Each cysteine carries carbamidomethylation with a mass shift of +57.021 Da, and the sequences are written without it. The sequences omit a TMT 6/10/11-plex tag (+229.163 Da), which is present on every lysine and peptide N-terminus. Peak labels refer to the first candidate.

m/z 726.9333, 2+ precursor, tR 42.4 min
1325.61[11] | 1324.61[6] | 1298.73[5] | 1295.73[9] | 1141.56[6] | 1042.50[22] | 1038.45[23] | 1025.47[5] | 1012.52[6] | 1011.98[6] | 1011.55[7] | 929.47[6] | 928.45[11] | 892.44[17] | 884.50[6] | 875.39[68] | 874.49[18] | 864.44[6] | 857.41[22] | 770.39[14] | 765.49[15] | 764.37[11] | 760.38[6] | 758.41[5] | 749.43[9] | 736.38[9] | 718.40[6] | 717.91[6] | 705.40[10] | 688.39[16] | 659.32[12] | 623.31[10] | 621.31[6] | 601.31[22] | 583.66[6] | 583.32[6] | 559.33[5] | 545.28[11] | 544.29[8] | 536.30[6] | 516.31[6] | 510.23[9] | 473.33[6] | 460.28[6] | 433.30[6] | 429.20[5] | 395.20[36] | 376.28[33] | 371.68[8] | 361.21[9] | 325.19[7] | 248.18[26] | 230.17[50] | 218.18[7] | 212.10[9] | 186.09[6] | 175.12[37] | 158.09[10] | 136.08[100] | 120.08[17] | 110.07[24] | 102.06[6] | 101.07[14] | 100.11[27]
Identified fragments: y1 +R 175.12, b1 +M 361.21, b2 +V 460.28, b4 +LD 688.39, y1-NH3 158.09, imm Q 101.07, imm H 110.07, tag ion 230.17
Peptide: MVLDHLVIQR, 0.90
Elemental formula: C62[13C]4H114N17[15N]O16S; Monoisotopic mass: 1451.8485 Da; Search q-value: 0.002
Probably co-isolated: GEENTDYVNASFIDGYR (3+), giving y3 395.20, y4 510.23, b3 545.28, y5 623.31, b4 659.32, y6 770.39, y7 857.41, b6 875.39, y8 928.45, b7 1038.45, y9 1042.50, y10 1141.56

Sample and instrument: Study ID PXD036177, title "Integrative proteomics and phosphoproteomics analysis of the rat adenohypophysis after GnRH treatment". Organism of origin: Rattus norvegicus. Recorded for this sample: material: adenohypophysis; multiplexed conditions: negative control and GnRH (gonadorelin) treated. Cleaved with trypsin. Instrument: Q Exactive HF, HCD.